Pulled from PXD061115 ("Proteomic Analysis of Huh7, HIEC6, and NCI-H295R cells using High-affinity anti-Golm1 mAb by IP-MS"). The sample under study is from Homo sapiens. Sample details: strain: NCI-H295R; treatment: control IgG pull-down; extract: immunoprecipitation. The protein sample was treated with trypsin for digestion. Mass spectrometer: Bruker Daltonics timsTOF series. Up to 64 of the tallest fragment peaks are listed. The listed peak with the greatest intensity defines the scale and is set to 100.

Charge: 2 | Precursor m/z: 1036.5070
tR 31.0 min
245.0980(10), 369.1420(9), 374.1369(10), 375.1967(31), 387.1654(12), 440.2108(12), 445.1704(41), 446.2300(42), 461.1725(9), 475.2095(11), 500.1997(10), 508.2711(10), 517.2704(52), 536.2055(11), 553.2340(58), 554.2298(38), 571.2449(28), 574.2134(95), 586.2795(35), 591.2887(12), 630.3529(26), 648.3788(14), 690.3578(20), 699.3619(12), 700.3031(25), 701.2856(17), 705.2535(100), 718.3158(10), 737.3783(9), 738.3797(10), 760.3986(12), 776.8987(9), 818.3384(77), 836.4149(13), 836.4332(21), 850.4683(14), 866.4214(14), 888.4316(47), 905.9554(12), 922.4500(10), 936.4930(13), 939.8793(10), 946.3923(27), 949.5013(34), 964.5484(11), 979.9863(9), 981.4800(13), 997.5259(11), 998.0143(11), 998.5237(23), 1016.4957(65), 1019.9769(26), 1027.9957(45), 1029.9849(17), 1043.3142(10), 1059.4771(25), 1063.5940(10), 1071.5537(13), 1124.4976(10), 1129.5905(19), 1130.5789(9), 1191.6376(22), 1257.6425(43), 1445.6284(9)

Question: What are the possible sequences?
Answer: EQQNAFYEILHLPNLNE
Estimated confidence: 0.99
Close rivals: none

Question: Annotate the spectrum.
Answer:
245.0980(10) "unassigned", 369.1420(9) "b3-NH3", 374.1369(10) "unassigned", 375.1967(31) "unassigned", 387.1654(12) "unassigned", 440.2108(12) "unassigned", 445.1704(41) "unassigned", 446.2300(42) "unassigned", 461.1725(9) "unassigned", 475.2095(11) "unassigned", 500.1997(10) "unassigned", 508.2711(10) "unassigned", 517.2704(52) "unassigned", 536.2055(11) "unassigned", 553.2340(58) "b5-H2O", 554.2298(38) "b5-NH3", 571.2449(28) "b5", 574.2134(95) "unassigned", 586.2795(35) "y5", 591.2887(12) "unassigned", 630.3529(26) "unassigned", 648.3788(14) "unassigned", 690.3578(20) "unassigned", 699.3619(12) "y6", 700.3031(25) "b6-H2O", 701.2856(17) "b6-NH3", 705.2535(100) "unassigned", 718.3158(10) "b6", 737.3783(9) "unassigned", 738.3797(10) "unassigned", 760.3986(12) "unassigned", 776.8987(9) "unassigned", 818.3384(77) "unassigned", 836.4149(13) "unassigned", 836.4332(21) "y7", 850.4683(14) "unassigned", 866.4214(14) "unassigned", 888.4316(47) "unassigned", 905.9554(12) "b15^2+", 922.4500(10) "unassigned", 936.4930(13) "unassigned", 939.8793(10) "unassigned", 946.3923(27) "unassigned", 949.5013(34) "y8", 964.5484(11) "unassigned", 979.9863(9) "unassigned", 981.4800(13) "unassigned", 997.5259(11) "unassigned", 998.0143(11) "unassigned", 998.5237(23) "unassigned", 1016.4957(65) "unassigned", 1019.9769(26) "unassigned", 1027.9957(45) "prec-NH3^2+", 1029.9849(17) "unassigned", 1043.3142(10) "unassigned", 1059.4771(25) "unassigned", 1063.5940(10) "unassigned", 1071.5537(13) "unassigned", 1124.4976(10) "unassigned", 1129.5905(19) "unassigned", 1130.5789(9) "unassigned", 1191.6376(22) "y10", 1257.6425(43) "unassigned", 1445.6284(9) "unassigned"

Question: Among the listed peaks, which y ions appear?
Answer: y5, y6, y7, y8 and y10.

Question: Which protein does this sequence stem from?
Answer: Immunoglobulin G-binding protein A (spa, P38507, Staphylococcus aureus), residues 219 to 235.

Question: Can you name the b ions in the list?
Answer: b5, b6 and b15.

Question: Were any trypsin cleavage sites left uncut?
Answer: The peptide contains none.